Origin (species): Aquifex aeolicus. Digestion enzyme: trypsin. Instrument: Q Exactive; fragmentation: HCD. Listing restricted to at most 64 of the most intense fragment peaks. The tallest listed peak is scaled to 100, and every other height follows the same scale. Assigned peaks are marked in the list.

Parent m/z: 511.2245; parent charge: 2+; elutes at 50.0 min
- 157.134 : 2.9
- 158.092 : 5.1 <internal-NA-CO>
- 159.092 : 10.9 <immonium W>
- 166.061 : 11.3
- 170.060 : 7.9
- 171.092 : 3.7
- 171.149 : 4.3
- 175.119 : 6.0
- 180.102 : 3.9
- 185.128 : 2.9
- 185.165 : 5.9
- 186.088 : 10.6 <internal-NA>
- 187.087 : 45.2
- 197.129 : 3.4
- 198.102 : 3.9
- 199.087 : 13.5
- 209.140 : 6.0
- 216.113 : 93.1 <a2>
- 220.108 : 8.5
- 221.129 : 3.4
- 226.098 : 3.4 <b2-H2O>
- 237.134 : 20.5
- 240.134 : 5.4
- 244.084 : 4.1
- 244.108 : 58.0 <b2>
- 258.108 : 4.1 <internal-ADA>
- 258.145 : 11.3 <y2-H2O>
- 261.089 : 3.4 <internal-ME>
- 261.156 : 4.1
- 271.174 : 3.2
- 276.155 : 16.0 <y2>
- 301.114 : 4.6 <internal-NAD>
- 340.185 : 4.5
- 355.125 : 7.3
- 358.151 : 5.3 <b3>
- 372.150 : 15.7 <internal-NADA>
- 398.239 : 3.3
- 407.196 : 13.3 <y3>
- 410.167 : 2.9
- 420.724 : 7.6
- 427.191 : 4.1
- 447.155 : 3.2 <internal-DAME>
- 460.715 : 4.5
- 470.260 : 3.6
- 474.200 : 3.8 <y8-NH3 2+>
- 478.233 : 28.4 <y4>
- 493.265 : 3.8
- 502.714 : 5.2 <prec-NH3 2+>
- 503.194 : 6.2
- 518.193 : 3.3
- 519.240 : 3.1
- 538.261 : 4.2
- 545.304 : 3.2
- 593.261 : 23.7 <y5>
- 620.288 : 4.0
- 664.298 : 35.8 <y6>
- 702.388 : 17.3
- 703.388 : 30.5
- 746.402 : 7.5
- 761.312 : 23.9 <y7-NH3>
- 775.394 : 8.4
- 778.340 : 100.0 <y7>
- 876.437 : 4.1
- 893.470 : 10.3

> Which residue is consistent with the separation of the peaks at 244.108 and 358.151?
A difference of 114.043 is observed; it matches asparagine (N), residue mass 114.043.

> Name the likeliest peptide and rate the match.
GWNADAMEK, 0.99